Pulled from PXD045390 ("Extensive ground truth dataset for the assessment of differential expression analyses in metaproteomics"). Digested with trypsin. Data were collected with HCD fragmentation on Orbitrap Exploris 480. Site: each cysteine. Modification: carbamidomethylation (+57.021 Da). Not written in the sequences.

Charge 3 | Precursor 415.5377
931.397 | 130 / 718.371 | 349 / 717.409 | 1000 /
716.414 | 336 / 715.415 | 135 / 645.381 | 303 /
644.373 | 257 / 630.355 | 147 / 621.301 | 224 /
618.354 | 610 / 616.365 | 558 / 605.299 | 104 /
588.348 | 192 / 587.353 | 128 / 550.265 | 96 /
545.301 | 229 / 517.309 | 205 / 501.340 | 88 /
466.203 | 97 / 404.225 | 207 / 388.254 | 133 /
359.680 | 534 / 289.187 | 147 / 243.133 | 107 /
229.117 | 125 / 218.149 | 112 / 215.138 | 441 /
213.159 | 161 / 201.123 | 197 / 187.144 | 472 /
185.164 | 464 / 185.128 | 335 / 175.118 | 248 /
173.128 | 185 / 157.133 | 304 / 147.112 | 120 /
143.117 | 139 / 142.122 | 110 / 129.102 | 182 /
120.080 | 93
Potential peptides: not identified